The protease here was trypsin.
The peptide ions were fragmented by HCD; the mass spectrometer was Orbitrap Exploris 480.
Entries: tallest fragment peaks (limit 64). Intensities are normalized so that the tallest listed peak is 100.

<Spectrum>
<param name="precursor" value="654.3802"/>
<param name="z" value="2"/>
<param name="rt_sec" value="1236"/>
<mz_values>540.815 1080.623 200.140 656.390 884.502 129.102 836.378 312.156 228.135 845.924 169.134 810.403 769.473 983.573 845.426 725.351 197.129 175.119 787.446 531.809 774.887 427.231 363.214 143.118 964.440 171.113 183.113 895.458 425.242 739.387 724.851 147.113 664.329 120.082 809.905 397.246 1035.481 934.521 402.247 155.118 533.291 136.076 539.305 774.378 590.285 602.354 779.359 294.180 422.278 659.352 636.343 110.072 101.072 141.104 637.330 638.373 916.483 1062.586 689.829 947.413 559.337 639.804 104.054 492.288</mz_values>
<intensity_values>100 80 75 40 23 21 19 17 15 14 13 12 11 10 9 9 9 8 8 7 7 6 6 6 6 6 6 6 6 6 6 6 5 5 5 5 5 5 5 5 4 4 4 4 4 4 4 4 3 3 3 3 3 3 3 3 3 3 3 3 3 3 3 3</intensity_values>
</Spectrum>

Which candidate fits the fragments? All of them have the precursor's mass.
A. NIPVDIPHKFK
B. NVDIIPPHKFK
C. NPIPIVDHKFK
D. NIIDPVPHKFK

Choice A, NIPVDIPHKFK.

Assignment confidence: very high, 99%
Peaks accounted for: y9^2 at 540.815 | y9 at 1080.623 | a2 at 200.140 | y5 at 656.390 | y7 at 884.502 | y1-H2O at 129.102 | int. PVD at 312.156 | b2 at 228.135 | int. PV-CO at 169.134 | y6 at 769.473 | y8 at 983.573 | int. PV at 197.129 | y9-H2O^2 at 531.809 | int. PHK at 363.214 | int. IPVD at 425.242 | y1 at 147.113 | F immonium at 120.082 | y2 at 294.180 | y3 at 422.278 | int. PVDIPH at 659.352 | H immonium at 110.072 | y4 at 559.337 | y8^2 at 492.288